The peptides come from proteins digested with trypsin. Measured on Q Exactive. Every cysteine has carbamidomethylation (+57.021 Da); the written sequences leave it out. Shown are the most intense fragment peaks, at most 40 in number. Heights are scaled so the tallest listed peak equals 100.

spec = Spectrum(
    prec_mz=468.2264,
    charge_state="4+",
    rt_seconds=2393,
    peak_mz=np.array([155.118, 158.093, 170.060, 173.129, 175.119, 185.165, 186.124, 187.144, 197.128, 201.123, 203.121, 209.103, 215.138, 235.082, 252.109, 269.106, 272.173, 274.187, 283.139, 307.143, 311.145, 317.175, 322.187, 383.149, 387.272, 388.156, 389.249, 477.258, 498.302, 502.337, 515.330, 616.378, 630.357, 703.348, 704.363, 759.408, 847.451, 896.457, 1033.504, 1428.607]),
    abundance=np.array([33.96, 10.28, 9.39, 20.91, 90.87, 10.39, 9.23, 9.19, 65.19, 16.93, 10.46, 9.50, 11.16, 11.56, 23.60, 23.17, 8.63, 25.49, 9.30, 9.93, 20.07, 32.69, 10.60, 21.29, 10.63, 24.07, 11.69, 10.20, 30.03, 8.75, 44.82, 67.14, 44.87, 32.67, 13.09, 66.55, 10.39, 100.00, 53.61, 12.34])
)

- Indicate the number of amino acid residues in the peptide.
  It has 15 residues.

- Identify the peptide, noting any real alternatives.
  (-17.03)-QLVMNHMHHEDQLVR
Confidence in the match: 99%

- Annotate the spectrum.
  896.457: y7, 175.119: y1, 759.408: y6, 197.128: a2, 630.357: y5, 515.330: y4, 498.302: y4-NH3, 274.187: y2, 252.109: internal-NH, 269.106: internal-HM, 383.149: internal-MNH, 387.272: y3, 158.093: y1-NH3

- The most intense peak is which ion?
  m/z 896.457 is y7: the last 7 residues (HEDQLVR), charge 1+.